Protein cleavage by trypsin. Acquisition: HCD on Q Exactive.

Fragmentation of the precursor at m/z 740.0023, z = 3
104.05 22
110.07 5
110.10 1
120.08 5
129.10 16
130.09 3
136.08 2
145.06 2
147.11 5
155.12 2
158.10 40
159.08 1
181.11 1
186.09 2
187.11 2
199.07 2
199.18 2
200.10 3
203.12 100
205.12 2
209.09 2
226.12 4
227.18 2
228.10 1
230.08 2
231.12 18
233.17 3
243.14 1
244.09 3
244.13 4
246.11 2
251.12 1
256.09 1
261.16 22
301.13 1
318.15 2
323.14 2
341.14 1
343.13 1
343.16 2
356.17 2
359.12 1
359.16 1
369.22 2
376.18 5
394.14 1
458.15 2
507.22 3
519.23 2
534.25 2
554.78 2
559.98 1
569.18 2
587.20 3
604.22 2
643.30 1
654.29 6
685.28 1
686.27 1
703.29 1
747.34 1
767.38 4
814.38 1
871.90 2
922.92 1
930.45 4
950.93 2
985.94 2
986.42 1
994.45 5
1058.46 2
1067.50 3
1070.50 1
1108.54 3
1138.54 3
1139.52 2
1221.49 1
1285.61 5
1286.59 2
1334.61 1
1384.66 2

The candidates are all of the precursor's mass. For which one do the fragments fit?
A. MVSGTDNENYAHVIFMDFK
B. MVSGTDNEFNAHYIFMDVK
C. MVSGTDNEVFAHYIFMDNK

The answer is C. Series b and y, matched ions: 8 for A, 9 for B and 19 for C.

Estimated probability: 99%
Peaks accounted for: 147.11 (y1 +K), 261.16 (y2 +N), 376.18 (y3 +D), 507.22 (y4 +M), 654.29 (y5 +F), 767.38 (y6 +I), 930.45 (y7 +Y), 1067.50 (y8 +H), 534.25 (y8^2), 1138.54 (y9 +A), 1285.61 (y10 +F), 643.30 (y10^2), 1384.66 (y11 +V), 814.38 (y13^2 +NE), 871.90 (y14^2 +D), 950.93 (y16^2 +GT), 994.45 (y17^2 +S), 231.12 (b2 +MV), 318.15 (b3 +S), 129.10 (y1-18), 130.09 (y1-17), 243.14 (y2-18), 244.13 (y2-17), 359.16 (y3-17), 985.94 (y17-17^2), 203.12 (a2), 145.06 (SG internal), 159.08 (GT internal), 187.11 (VS internal), 228.10 (SGT-18 internal), 230.08 (DN internal), 244.09 (NE internal), 246.11 (SGT internal), 301.13 (HY internal), 343.16 (NEV internal), 356.17 (FAH internal), 359.12 (DNE internal), 394.14 (FMD internal), 519.23 (FAHY internal), 104.05 (imm(M)), 110.07 (imm(H)), 120.08 (imm(F)), 136.08 (imm(Y))